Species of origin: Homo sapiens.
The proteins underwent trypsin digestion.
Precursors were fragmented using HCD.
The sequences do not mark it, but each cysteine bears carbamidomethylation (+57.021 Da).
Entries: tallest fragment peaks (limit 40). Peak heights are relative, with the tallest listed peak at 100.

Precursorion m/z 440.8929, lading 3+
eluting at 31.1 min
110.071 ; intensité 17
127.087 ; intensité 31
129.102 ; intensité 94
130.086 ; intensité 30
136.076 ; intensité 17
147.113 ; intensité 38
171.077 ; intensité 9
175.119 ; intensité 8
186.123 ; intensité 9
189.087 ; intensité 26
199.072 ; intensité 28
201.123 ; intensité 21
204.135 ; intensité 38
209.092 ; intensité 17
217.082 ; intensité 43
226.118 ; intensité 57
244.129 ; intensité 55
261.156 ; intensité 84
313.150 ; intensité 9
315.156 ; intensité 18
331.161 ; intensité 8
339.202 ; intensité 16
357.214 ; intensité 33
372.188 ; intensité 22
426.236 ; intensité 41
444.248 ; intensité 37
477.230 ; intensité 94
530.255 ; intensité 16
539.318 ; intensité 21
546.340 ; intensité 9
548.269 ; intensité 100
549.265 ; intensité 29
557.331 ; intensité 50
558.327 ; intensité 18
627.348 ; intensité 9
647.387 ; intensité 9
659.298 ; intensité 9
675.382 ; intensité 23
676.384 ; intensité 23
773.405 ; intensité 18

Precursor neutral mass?
It is 1319.657 Da, since (m/z − 1.00728) × 3 gives that value.

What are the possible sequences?
KDLSLSEASENK
Probability: 99%
Lower-ranked matches: none found

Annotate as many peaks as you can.
129.102 is y1-H2O, 130.086 is y1-NH3, 147.113 is y1, 189.087 is internal SE-CO, 199.072 is internal SE-H2O, 201.123 is internal LS, 217.082 is internal SE, 226.118 is b2-H2O, 244.129 is b2, 261.156 is y2, 339.202 is b3-H2O, 357.214 is b3, 372.188 is y3-H2O, 426.236 is b4-H2O, 444.248 is b4, 477.230 is y4, 530.255 is y5-H2O, 539.318 is b5-H2O, 548.269 is y5, 557.331 is b5, 659.298 is y6-H2O, 773.405 is b7

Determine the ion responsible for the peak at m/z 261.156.
m/z 261.156 is assigned as y2, that is, the last 2 residues (NK), charge 1+.

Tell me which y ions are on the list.
y1, y2, y4 and y5.

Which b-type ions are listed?
b2, b3, b4, b5 and b7.

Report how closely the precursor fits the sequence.
That is an error of 0.0 ppm, since the calculated m/z is 440.8929.